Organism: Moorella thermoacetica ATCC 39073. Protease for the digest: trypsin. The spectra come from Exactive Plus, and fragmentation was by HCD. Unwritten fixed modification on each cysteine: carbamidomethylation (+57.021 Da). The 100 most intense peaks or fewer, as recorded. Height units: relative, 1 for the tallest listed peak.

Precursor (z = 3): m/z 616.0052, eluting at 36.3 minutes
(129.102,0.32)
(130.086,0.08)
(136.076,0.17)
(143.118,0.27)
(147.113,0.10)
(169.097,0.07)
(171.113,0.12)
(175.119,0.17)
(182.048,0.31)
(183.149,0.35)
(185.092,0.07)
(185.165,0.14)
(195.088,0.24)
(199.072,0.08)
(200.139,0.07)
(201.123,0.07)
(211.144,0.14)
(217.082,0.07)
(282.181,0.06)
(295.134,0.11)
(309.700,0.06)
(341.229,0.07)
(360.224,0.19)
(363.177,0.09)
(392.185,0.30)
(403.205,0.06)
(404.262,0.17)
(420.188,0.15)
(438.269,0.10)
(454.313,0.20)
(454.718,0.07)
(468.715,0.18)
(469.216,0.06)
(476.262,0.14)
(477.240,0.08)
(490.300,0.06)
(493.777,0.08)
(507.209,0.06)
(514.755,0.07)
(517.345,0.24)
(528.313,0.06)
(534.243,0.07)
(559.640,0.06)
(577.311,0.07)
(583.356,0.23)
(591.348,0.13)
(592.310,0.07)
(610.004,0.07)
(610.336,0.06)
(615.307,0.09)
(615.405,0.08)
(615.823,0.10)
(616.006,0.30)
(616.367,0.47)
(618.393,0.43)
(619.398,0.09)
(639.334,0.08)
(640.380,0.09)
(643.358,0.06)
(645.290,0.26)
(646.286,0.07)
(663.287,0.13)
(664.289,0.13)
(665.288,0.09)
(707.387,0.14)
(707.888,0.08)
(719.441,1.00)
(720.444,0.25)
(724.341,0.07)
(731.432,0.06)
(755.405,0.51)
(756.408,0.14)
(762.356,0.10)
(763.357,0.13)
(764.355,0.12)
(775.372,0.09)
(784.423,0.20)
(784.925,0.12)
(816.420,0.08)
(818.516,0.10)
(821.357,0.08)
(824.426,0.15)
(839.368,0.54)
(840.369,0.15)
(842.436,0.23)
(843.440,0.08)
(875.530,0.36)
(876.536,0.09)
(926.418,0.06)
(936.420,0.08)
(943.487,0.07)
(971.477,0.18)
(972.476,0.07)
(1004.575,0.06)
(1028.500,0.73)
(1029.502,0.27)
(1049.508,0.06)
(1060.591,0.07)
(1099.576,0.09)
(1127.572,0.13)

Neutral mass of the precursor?
M = (m/z − 1.00728) × 3 = 1844.994 Da.

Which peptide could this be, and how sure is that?
1. RALLEGDSEGVTTLTRK (prob. 0.99)

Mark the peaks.
129.102 -> y1-H2O; 130.086 -> y1-NH3; 147.113 -> y1; 199.072 -> SE-H2O internal; 201.123 -> VT internal; 217.082 -> SE internal; 309.700 -> y5²⁺; 341.229 -> b3; 360.224 -> y6²⁺; 404.262 -> y3; 438.269 -> y8²⁺; 454.313 -> b4; 477.240 -> b9-H2O²⁺; 514.755 -> b10²⁺; 517.345 -> y4; 583.356 -> b5; 610.004 -> parent-H2O³⁺; 610.336 -> parent-H2O³⁺ isotope; 616.006 -> parent³⁺; 618.393 -> y5; 619.398 -> y5 isotope; 640.380 -> b6; 719.441 -> y6; 720.444 -> y6 isotope; 755.405 -> b7; 756.408 -> b7 isotope; 818.516 -> y7; 824.426 -> b8-H2O; 842.436 -> b8; 843.440 -> b8 isotope; 875.530 -> y8; 876.536 -> y8 isotope; 943.487 -> a9; 971.477 -> b9; 972.476 -> b9 isotope; 1004.575 -> y9; 1028.500 -> b10; 1029.502 -> b10 isotope; 1099.576 -> a11; 1127.572 -> b11

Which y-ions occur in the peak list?
y1, y3, y4, y5, y6, y7, y8 and y9.

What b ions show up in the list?
b3, b4, b5, b6, b7, b8, b9, b10 and b11.